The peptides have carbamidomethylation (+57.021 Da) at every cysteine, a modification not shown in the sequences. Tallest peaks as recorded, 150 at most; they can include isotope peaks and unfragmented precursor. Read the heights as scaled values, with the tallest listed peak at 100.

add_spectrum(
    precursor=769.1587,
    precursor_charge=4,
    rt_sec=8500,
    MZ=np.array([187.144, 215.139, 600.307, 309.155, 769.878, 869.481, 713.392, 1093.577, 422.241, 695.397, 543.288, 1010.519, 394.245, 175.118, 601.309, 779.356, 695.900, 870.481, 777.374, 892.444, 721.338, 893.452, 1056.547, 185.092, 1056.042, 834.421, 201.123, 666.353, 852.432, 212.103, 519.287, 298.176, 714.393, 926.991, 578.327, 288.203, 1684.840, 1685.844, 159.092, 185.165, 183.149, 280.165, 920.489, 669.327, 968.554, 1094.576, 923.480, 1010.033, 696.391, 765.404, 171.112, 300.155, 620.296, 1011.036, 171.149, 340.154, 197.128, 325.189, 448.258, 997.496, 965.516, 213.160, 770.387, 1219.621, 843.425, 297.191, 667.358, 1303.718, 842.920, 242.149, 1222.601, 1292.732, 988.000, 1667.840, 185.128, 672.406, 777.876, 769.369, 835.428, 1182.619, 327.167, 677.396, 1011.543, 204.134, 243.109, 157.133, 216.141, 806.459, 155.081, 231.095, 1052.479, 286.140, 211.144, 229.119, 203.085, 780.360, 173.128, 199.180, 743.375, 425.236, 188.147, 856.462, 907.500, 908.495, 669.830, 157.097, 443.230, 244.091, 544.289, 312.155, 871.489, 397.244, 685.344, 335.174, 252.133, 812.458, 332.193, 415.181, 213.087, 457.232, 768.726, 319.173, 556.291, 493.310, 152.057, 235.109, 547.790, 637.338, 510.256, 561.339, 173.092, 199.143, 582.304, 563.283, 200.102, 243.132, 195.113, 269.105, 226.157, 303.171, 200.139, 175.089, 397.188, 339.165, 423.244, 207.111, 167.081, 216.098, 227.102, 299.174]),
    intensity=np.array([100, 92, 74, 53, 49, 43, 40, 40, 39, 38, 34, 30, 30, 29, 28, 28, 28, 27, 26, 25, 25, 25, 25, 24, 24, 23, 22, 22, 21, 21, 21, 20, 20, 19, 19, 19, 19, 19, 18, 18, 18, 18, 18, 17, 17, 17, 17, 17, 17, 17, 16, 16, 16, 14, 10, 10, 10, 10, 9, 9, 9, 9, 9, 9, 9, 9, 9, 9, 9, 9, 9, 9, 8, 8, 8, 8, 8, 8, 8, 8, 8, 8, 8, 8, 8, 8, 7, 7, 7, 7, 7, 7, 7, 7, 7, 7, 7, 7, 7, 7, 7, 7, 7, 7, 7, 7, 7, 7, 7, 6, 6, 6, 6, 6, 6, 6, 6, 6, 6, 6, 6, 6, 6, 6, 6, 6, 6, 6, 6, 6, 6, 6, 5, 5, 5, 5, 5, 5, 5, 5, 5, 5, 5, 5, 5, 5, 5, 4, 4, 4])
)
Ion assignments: 204.134 -> y2; 212.103 -> int(PGG); 243.109 -> int(NGA); 252.133 -> int(PPG); 269.105 -> b2; 280.165 -> int(SLP-H2O); 286.140 -> int(GLD); 298.176 -> int(SLP); 300.155 -> int(IEG); 309.155 -> int(PPGG); 325.189 -> int(PGGI); 332.193 -> y4; 340.154 -> b6-H2O++; 397.188 -> b7-NH3++; 415.181 -> int(EGLD); 422.241 -> int(PPGGI); 423.244 -> int(PPGGI) iso1; 543.288 -> y6; 544.289 -> y6 iso1; 600.307 -> y7; 601.309 -> y7 iso1; 669.327 -> b12++; 669.830 -> b12++ iso1; 695.397 -> y16++; 695.900 -> y16++ iso1; 713.392 -> y8; 714.393 -> y8 iso1; 777.374 -> b14-H2O++; 777.876 -> b14-H2O++ iso1; 812.458 -> y9; 834.421 -> b15-NH3++; 842.920 -> b15++; 843.425 -> b15++ iso1; 869.481 -> y10; 870.481 -> y10 iso1; 871.489 -> y10 iso2; 923.480 -> b8; 968.554 -> y11; 988.000 -> b19-H2O++; 1292.732 -> y15; 1684.840 -> b15; 1685.844 -> b15 iso1
Leading candidate: HMGDKQLIEGLDFSLPPGGIVGVIGPNGAGK
Est. probability: 90%
Calculated mass: 3072.6066 Da
Intensity explained: 36%
Backbone bonds with an ion: 13 of 30
Protein match: Energy-dependent translational throttle protein EttA (ettA, Q5LW96)
Location: 328-358
Neutral mass: 3072.606 Da

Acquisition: Species listed for the study: Alteromonas macleodii and Ruegeria pomeroyi DSS-3. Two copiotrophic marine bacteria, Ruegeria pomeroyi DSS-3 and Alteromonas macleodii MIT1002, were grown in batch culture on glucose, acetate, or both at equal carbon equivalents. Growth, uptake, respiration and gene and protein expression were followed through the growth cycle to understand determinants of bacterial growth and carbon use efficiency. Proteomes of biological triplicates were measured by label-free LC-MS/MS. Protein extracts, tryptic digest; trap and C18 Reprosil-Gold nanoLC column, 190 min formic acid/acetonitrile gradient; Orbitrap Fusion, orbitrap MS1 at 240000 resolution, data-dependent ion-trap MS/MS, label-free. Sample conditions: strain: DSS-3; material: cells; medium: glucose + acetate. The protease used was trypsin. Spectra from Orbitrap Fusion.